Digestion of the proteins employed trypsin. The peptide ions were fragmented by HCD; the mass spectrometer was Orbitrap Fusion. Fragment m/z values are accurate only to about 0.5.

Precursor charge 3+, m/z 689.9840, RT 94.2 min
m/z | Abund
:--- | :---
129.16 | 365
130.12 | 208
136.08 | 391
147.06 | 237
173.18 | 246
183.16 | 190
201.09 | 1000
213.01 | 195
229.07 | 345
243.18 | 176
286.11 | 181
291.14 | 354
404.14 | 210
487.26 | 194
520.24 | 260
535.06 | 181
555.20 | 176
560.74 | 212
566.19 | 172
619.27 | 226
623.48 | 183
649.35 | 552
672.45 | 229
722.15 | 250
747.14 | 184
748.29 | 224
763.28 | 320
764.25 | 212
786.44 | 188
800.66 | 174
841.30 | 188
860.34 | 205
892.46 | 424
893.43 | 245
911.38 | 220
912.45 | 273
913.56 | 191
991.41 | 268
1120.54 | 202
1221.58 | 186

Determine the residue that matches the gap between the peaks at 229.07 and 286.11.
That is a gap of 57.04, so it matches glycine (G) (residue mass 57.02).

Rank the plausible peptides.
1. DIGPDFCVTEVENGGMLGSK: 99%

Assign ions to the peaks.
201.09 [a2], 649.35 [y7], 892.46 [y9], 129.16 [y1-18], 291.14 [y3], 229.07 [b2], 763.28 [y8], 991.41 [y10], 893.43 [y9 M+1], 147.06 [y1], 748.29 [b7], 911.38 [y18-18^2], 560.74 [y11^2], 404.14 [y4], 1120.54 [y11], 487.26 [y10-18^2], 1221.58 [y12], 286.11 [b3]

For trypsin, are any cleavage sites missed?
No missed cleavages.

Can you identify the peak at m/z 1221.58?
m/z 1221.58 represents y12, namely the last 12 residues (TEVENGGMLGSK), charge 1+.